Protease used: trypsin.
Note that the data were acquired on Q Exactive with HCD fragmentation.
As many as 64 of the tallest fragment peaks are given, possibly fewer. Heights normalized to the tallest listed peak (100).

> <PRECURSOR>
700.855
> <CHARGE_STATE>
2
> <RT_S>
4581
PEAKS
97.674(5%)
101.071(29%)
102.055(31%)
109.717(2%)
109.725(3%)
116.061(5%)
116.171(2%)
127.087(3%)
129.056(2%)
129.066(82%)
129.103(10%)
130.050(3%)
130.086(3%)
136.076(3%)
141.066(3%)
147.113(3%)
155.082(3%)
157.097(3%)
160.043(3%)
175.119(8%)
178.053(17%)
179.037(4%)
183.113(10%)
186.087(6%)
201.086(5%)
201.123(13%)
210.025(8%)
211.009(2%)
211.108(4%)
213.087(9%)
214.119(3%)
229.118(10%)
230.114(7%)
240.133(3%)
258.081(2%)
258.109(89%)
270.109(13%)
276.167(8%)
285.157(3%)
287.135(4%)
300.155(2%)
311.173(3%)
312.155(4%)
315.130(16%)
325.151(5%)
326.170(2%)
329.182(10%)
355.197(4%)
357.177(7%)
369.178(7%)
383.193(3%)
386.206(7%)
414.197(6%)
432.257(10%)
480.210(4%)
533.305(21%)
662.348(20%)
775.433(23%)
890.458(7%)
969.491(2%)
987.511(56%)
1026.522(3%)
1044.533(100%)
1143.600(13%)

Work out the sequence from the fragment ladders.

The precursor at m/z 700.855, charge 2+, has a neutral mass of 1399.695 Da.

y-ion series, C-terminus onward, starting at 19.018 (water plus a proton):
y1 175.119: +156.101 = R
y2 276.167: +101.048 = T
y 432.257: +156.090 = a mass that would fit R, or G + V
y 533.305: +101.048 = T
y 662.348: +129.043 = E
y 775.433: +113.085 = L/I
y 890.458: +115.025 = D
y 987.511: +97.053 = P
y 1044.533: +57.022 = G
y 1143.600: +99.067 = V
Delta mass, final y ion to intact peptide (MH+): 257.10 = a mass that would fit A + W, or C(+57.02) + P, or E + Q

Take a proton (1.007) as the start and read the b series from the N-terminus:
b 129.066: +128.059 = a mass that would fit Q, or A + G
b 258.109: +129.043 = E
b 357.177: +99.068 = V
b 414.197: +57.020 = G

That gives (128.059 Da)EVGPDLET(156.090 Da)TR; these steps do not settle the rest. L = Leu or Ile.

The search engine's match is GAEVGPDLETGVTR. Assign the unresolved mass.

GA accounts for the 128.059 gap (calc. 128.059).
GV accounts for the 156.090 gap (calc. 156.090).
Peptide mass: 1399.694 Da (calculated).

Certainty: very high, 99%
Interpreted peaks: a2+ (101.071) | immonium E (102.055) | int(GP-CO) (127.087) | b2+ (129.066) | int(VG-CO) (129.103) | int(GP) (155.082) | int(VG) (157.097) | y1+ (175.119) | int(VT-H2O) (183.113) | int(AE) (201.086) | int(VT) (201.123) | int(EV-H2O) (211.108) | int(PD) (213.087) | int(EV) (229.118) | a3+ (230.114) | b3+ (258.109) | int(GPD) (270.109) | y2+ (276.167) | int(AEV) (300.155) | int(PDL) (326.170) | a4+ (329.182) | b4+ (357.177) | int(VGPD) (369.178) | int(EVGP) (383.193) | a5+ (386.206) | b5+ (414.197) | y4+ (432.257) | y5+ (533.305) | y6+ (662.348) | y7+ (775.433) | y8+ (890.458) | y9+ (987.511) | y10-H2O+ (1026.522) | y10+ (1044.533) | y11+ (1143.600)